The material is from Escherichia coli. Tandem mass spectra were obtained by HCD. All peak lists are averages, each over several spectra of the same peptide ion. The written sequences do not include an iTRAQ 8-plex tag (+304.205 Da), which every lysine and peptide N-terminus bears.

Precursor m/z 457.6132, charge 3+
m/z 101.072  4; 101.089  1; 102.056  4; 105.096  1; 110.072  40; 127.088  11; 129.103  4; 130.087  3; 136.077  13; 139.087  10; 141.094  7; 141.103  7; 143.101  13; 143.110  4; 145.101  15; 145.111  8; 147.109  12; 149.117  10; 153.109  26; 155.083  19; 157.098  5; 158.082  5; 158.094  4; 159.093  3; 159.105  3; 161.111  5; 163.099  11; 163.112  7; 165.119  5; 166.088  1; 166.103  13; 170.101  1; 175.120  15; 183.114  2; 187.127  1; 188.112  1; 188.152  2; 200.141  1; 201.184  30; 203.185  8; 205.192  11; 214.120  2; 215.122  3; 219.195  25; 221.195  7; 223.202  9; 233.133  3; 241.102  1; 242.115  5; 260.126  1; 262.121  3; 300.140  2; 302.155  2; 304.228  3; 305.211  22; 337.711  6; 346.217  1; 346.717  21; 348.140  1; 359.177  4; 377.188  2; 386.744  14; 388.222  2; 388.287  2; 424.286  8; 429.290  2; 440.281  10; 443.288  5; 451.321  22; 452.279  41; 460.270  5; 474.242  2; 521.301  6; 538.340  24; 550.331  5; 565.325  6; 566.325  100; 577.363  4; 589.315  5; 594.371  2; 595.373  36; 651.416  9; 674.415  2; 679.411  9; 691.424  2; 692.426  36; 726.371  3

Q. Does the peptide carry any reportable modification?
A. The answer is no.

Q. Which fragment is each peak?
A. 242.12 = int PGS | 305.21 = intact tag | 337.71 = y4-H2O^2 | 346.72 = y4^2 | 424.29 = a1 | 451.32 = y1 | 452.28 = b1 | 566.33 = b2 | 577.36 = y3-H2O | 595.37 = y3 | 651.42 = a3 | 674.42 = y4-H2O | 679.41 = b3 | 692.43 = y4

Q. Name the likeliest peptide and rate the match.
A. FNIPGSK, firm, 99%

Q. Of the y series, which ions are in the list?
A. y1, y3 and y4.

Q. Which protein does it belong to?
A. Large ribosomal subunit protein bL31 (rpmE, P0A7M9), residues 64 to 70.

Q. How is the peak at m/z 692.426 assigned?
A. m/z 692.426 is identified as y4, representing the last 4 residues (PGSK), charge 1+.

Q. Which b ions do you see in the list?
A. b1, b2 and b3.